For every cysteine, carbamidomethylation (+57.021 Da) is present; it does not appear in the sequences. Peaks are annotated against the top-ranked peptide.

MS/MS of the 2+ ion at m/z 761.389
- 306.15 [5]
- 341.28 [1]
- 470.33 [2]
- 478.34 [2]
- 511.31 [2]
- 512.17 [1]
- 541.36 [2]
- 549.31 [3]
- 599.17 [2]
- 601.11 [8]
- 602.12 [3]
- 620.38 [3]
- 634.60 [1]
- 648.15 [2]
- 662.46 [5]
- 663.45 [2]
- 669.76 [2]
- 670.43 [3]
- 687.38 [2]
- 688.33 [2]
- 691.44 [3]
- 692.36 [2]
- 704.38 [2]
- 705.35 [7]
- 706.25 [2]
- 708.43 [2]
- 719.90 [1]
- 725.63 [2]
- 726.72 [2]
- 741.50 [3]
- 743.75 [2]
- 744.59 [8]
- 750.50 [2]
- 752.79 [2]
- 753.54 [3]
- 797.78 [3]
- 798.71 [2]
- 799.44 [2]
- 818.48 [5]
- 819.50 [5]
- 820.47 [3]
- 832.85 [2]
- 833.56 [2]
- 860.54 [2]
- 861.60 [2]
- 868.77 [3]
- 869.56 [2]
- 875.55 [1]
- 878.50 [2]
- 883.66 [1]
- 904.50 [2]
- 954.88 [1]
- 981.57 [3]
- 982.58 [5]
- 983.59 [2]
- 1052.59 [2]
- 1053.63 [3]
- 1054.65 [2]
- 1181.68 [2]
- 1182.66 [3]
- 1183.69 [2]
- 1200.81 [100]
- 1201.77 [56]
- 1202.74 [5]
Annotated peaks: 306.15 [y2 +MR] | 662.46 [y5 +NEI] | 818.48 [y7 +GV] | 981.57 [y8 +Y] | 541.36 [b5] | 704.38 [b6 +Y] | 663.45 [y5 isotope]
Peptide: NLLEAYGVNEIMR - high
Mods: none | Monoisotopic mass: 1520.7657 Da | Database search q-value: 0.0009 | Protein: Uncharacterized protein (CHLRE_16g691550v5, A0A2K3CSJ8) | Protein positions: 112-124 | Precursor neutral mass: 1520.763 Da | Stretches of unproven order: N1-A5, G7-V8, N9-I11, M12-R13

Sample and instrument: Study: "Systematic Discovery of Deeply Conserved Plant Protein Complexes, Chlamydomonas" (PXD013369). Derived from Chlamydomonas reinhardtii. Recorded for this sample: run type: fraction series; strain: UTEX 2337 (cell wall-less); material: whole cells; extract: nuclear extract (CelLytic PN kit); method: size exclusion fractionation (BioSep-SEC-s4000), Orbitrap Fusion; fraction: 27. Digest: trypsin. Fragment m/z values are accurate only to about 0.5.